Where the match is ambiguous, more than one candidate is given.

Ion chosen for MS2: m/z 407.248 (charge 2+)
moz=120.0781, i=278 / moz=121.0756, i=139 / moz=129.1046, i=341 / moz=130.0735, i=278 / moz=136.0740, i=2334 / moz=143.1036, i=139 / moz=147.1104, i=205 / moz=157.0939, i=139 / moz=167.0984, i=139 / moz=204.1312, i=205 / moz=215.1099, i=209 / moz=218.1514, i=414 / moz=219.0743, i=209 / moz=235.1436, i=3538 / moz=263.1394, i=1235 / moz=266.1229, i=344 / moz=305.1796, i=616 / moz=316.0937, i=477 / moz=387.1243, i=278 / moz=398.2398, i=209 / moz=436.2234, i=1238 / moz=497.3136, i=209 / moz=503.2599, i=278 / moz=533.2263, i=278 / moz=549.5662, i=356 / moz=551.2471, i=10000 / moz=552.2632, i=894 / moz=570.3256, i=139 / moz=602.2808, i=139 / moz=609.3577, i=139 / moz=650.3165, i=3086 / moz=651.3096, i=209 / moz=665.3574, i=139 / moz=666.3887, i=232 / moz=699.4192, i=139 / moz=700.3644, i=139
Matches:
- YVLPPPK - 0.80
- other - 0.20
Measured neutral mass: 812.481 Da
Ion assignments: {"y(1)-H2O": 129.1046, "imm(Y)": 136.0740, "y(1)": 147.1104, "a(2)": 235.1436, "b(2)": 263.1394, "precursor-H2O++": 398.2398, "b(5)": 570.3256}

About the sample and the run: Proteins were subjected to digestion with trypsin.